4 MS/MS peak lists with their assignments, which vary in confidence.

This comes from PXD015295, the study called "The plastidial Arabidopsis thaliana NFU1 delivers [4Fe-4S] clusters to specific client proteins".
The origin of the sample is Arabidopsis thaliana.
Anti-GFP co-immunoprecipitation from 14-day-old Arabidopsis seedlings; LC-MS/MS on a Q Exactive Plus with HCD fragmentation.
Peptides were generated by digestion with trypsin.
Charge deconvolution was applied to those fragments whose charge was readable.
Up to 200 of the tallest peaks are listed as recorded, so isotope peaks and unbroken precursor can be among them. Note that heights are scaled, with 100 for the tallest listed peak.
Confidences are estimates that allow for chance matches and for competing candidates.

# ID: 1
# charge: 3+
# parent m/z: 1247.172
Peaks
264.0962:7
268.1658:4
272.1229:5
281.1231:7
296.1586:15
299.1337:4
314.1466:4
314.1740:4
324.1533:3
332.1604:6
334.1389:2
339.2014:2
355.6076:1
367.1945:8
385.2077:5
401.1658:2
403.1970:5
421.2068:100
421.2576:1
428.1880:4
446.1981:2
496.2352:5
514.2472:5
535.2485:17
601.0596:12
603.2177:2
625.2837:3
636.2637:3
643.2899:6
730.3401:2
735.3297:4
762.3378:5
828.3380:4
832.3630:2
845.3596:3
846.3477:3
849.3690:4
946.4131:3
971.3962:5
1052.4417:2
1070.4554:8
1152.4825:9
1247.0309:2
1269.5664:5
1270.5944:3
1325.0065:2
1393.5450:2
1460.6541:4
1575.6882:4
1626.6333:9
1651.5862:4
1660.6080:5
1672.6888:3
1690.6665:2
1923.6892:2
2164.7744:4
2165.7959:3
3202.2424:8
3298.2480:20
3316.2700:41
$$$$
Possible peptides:
1. ELAAEESDGSVKEDDDDDEDSSESGKSEM(+15.99)VNPSFA selected as M+3 (prob. 0.90)
Monoisotopic mass: 3735.4861 Da; Residues the ladder does not order: E1-A3, S7-D8, G9-V11, K12-D14, D17-D20, S21-E23, S24-V30, S33-A35
Peak assignments: 324.15: y3, 421.21: y4, 535.25: y5, 1269.57: y12, 1325.01: y24++, 314.17: b3, 385.21: b4, 514.25: b5, 643.29: b6, 845.36: b8, 1460.65: b14, 1575.69: b15, 1690.67: b16, 2164.77: b20, 3202.24: b30, 3316.27: b31, 403.20: y4-H2O, 296.16: b3-H2O, 367.19: b4-H2O, 496.24: b5-H2O, 625.28: b6-H2O, 971.40: b10-H2O, 1070.46: b11-H2O, 1672.69: b16-H2O, 3298.25: b31-H2O, 272.12: int AAE, 281.12: int NPS-H2O, 299.13: int NPS, 314.15: int PSF-H2O, 332.16: int PSF, 401.17: int AAEE, 446.20: int NPSF, 2165.80: b20 M+1

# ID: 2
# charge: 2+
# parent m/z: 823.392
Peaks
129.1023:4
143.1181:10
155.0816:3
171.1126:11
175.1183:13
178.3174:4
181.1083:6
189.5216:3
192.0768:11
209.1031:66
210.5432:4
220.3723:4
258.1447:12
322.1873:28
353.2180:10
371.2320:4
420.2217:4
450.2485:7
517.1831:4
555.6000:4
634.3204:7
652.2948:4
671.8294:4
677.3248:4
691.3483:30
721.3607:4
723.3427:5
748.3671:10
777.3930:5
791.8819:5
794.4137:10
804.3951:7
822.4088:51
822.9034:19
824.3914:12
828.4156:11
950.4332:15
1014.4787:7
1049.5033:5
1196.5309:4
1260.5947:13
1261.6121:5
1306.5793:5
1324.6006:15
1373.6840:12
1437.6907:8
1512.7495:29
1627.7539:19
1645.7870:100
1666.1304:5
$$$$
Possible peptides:
1. AHIQM(+15.99)VNDNGERVF (prob. 0.90)
Monoisotopic mass: 1644.7678 Da; Protein match: 12S seed storage protein CRB (CRB, P15456); Residues the ladder does not order: A1-H2, N7-D8, N9-F14
Peak assignments: 721.36: y6, 950.43: y8, 1049.50: y9, 1196.53: y10, 1324.60: y11, 1437.69: y12, 209.10: b2, 322.19: b3, 450.25: b4, 1260.59: y11-CH4SO, 1306.58: y11-H2O, 1373.68: y12-CH4SO, 181.11: a2

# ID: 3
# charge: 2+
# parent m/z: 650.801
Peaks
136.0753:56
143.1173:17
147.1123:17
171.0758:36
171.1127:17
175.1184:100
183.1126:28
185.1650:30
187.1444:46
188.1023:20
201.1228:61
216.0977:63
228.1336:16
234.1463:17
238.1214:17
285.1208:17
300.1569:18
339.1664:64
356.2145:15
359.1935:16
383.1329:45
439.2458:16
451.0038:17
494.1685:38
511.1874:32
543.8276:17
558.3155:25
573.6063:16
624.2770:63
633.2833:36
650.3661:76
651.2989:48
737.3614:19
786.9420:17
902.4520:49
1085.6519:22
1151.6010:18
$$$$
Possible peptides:
1. NTSFNLLQGC(+47.98)R (prob. 0.85)
Monoisotopic mass: 1299.5877 Da; Residues the ladder does not order: N1-T2, S3-N5, G9-C10
Peak assignments: 175.12: y1, 383.13: y3, 511.19: y4, 624.28: y5, 737.36: y6, 216.10: b2, 494.17: y4-NH3, 285.12: b3-H2O, 188.10: a2

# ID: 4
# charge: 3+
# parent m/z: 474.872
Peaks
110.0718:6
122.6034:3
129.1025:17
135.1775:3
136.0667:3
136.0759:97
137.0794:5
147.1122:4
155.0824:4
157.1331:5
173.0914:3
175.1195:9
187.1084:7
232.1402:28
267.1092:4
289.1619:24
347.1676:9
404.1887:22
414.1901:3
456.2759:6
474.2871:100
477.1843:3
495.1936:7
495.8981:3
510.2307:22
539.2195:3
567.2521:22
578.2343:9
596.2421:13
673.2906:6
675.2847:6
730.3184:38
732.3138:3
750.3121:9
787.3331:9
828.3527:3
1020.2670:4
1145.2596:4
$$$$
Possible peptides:
1. (+57.02)-EHGNTPGYYDGR (prob. 0.25)
2. EH(+57.02)GNTPGYYDGR (prob. 0.20)
3. E(+57.02)HGNTPGYYDGR (prob. 0.20)
Peak assignments for the leading candidate: 175.12: y1, 232.14: y2, 347.17: y3, 510.23: y4, 673.29: y5, 730.32: y6, 414.19: y7++, 495.19: b4, 596.24: b5, 750.31: b7, 477.18: b4-H2O, 578.23: b5-H2O, 675.28: b6-H2O, 732.31: b7-H2O, 155.08: int PG, 110.07: immonium H, 136.08: immonium Y, 137.08: immonium Y M+1